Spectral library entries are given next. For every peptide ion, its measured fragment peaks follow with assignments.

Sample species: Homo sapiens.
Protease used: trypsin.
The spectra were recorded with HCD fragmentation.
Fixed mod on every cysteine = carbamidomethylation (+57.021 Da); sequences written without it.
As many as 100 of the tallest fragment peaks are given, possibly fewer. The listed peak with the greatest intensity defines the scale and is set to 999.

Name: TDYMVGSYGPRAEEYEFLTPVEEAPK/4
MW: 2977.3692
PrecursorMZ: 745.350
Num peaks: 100
102.06 68 imm. E
103.05 53
119.05 40
120.08 745 imm. F
129.07 46
129.10 65 y1-H2O
136.08 736 imm. Y
141.10 41
142.12 35
145.10 35
147.11 59 y1
169.13 198 internal-PV-CO
171.08 92
187.14 108 internal-LT-CO
189.09 151 a2
197.13 211 internal-PV
203.12 48 internal-MV-CO
211.18 48
215.14 159 internal-LT
217.08 245 b2
219.11 59
226.16 35 y2-H2O
231.12 37 internal-MV
233.17 65 internal-FL-CO
244.17 179 y2
261.16 45 internal-FL
267.12 102 internal-YM-CO
279.10 40 internal-DY
293.11 64 internal-EY
295.11 96 internal-YM
310.21 77
312.16 49
315.20 110 y3
326.17 87 internal-PVE
330.13 84 internal-AEE
362.21 35 internal-FLT
380.15 412 b3
385.21 454 y7^2+
417.18 46
427.23 37
435.19 37
435.73 146 y8^2+
444.25 72 y4
455.22 98 internal-PVEE
483.19 44 a4
498.26 37
511.19 127 b4
526.25 160 internal-PVEEA
556.26 37 y5-NH3
565.95 92
566.28 124
573.29 152 y5
582.26 42 a5
603.64 40
610.25 99 b5
627.30 63
669.80 35
672.36 134 y6
709.37 92
750.35 54
750.85 62
769.41 999 y7
778.84 63 b14^2+
785.04 36
799.88 47
800.88 48
801.36 39
803.37 42
818.39 55
826.43 50
848.41 394
850.41 49
851.39 37
870.46 410 y8
875.39 50
904.96 116
924.89 60 b16^2+
925.39 75 b16^2+ iso1
932.41 78
947.42 87
955.47 59
983.54 84 y9
1046.48 44
1104.60 112
1110.47 44
1130.60 42 y10
1138.54 57
1176.05 38
1176.57 42
1182.51 40
1211.54 54
1239.53 228
1241.51 57
1320.67 36
1338.60 99
1386.59 60
1387.59 66
1469.62 38
1485.66 34
1499.68 40
Estimated confidence: 99%

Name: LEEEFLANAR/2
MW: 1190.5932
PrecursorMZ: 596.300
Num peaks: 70
110.07 29
116.07 16
120.07 16
120.08 191 imm. F
126.23 13
129.10 100
136.08 31
147.11 32
157.10 14
169.01 17
169.10 20
175.12 118 y1
193.39 19
193.41 20
195.07 22
197.13 19
213.09 19
215.14 682 a2
217.10 17
231.10 25 internal-EE-CO
233.16 34 internal-FL-CO
239.09 29
241.08 126 internal-EE-H2O
243.13 523 b2
246.16 29 y2
259.09 122 internal-EE
261.16 38 internal-FL
271.15 20
285.01 46
285.09 101
286.01 87
287.01 81
287.64 22
299.06 96
301.06 42
306.99 23
309.64 21
313.02 46
336.39 21
343.17 26 y3-NH3
343.21 24
347.14 34
355.07 128
356.07 241
357.07 289
360.20 138 y3
370.13 23
372.18 52 b3
375.86 22
388.15 41
406.16 42 internal-EEF
414.21 26 y4-NH3
431.24 514 y4
501.23 37
517.19 43
527.29 37 y5-NH3
544.32 489 y5
552.25 31
587.31 29
598.31 24
691.39 553 y6
735.38 31
803.43 30
820.43 469 y7
931.46 101 y8-H2O
949.48 999 y8
951.49 26
1060.50 88 y9-H2O
1078.51 197 y9
1088.54 32
Estimated confidence: 90%

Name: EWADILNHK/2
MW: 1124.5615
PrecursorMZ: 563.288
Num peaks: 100
101.07 74
102.06 103 a1
110.07 377 imm. H
112.09 35
120.08 182
129.10 245 y1-H2O
130.07 679
130.09 229 y1-NH3
132.08 273
136.08 233
139.05 78
141.07 66
147.11 323 y1
153.07 67
156.08 87
157.06 652
159.08 48 internal-AD-CO
159.09 205 imm. W
159.11 90
165.05 101
170.06 62
173.09 53
175.12 129
182.08 195
187.07 98 internal-AD
187.09 187
201.09 59
201.12 136
215.14 62
235.08 32
242.15 58
243.13 35
252.11 218 internal-NH
253.10 74
260.20 31
266.16 250 y2-H2O
270.12 950
280.11 281
284.17 439 y2
284.20 31
286.14 75
288.13 666 a2
298.12 999 b2-H2O
300.16 73 internal-ADI
312.69 104 y5^2+
316.13 159 b2
319.14 81
341.16 88
346.15 32
348.17 36
363.18 33
365.19 126 internal-LNH
366.18 33
369.16 248 b3-H2O
370.21 93 y6^2+
380.20 76 y3-H2O
381.19 215 y3-NH3
383.21 104
398.21 411 y3
405.73 138 y7^2+
409.86 156
410.20 96
438.18 167
450.28 34
456.19 69
476.26 80
484.18 330 b4-H2O
490.25 58 y8-NH3^2+
493.29 57 y4-H2O
494.27 156 y4-NH3
498.77 59 y8^2+
511.30 663 y4
541.29 48
545.77 37
554.28 148 parent-H2O^2+
555.28 32
565.31 57
569.27 36
593.30 56
597.27 33 b5-H2O
606.38 48
607.35 94 y5-NH3
624.38 428 y5
625.38 187
636.34 87
664.34 162
682.35 75
713.43 76
721.40 78 y6-H2O
722.38 174 y6-NH3
736.40 32
739.41 604 y6
747.37 122
766.36 113
792.43 75 y7-H2O
793.42 227 y7-NH3
810.44 865 y7
846.44 115
865.42 86
883.55 105
Estimated confidence: 99%